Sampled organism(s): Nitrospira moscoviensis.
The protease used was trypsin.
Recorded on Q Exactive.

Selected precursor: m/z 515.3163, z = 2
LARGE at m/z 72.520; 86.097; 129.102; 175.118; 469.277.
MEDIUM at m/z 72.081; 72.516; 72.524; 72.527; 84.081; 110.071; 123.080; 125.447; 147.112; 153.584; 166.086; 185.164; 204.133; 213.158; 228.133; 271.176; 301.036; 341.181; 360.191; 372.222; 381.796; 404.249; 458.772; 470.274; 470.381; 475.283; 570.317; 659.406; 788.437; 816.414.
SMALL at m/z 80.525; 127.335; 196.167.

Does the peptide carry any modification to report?
No modification to report.

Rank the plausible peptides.
1) LKEALASIGK	0.99

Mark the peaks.
y1-H2O at 129.102; imm(L/I) at 86.097; imm(K-NH3) at 84.081; y4 at 404.249; y1 at 147.112; y2 at 204.133; y8 at 788.437; y7 at 659.406; y5 at 475.283; y9++ at 458.772

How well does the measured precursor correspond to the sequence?
-4.8 ppm, based on a calculated m/z of 515.3188.